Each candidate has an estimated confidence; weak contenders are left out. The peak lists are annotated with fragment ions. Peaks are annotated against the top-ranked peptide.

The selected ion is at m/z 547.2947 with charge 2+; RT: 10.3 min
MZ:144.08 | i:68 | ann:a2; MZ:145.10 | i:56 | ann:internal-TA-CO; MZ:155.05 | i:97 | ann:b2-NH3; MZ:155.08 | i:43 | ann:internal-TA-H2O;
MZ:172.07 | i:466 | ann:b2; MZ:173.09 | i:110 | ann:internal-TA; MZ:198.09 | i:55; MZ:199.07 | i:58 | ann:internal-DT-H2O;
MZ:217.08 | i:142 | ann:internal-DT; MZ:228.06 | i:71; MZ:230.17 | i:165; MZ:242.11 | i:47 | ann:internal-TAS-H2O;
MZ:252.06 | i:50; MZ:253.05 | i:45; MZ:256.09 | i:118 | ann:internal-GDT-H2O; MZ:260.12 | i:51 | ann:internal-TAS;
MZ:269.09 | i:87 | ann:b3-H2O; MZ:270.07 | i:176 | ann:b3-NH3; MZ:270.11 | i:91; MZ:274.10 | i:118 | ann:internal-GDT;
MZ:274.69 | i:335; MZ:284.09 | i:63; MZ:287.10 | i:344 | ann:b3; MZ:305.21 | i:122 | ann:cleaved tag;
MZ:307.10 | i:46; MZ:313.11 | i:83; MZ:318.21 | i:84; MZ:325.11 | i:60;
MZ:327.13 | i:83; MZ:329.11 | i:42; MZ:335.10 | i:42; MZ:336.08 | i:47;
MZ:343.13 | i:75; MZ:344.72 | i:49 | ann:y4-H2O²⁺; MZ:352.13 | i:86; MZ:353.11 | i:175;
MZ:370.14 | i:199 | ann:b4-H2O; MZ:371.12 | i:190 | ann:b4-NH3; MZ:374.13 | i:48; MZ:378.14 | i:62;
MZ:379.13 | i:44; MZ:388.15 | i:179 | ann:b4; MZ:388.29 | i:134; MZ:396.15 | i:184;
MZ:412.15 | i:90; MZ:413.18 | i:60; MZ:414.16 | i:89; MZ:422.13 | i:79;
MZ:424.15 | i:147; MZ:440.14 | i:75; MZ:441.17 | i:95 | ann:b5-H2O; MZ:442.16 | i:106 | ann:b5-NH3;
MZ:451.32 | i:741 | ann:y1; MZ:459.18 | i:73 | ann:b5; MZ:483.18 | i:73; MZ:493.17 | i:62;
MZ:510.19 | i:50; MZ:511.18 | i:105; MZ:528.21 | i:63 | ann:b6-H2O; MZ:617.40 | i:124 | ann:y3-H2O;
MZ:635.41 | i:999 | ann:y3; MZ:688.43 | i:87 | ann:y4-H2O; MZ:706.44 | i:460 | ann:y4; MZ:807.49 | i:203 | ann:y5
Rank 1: NGDTASPK[TMTpro]
Match probability: 0.98
PTMs: a TMTpro tag on K8
Molecular formula: C39[13C]7H77N11[15N]2O17
Precursor error: +1.1 ppm
Species: Mus musculus
Residues the ladder does not order: N1-G2, S6-P7

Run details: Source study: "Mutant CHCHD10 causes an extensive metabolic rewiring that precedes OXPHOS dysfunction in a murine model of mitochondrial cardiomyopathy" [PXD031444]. Source organism: Mus musculus. Conditions of this sample: material: heart. The peptides result from digestion with trypsin. Run on Orbitrap Fusion Lumos, fragmented with HCD.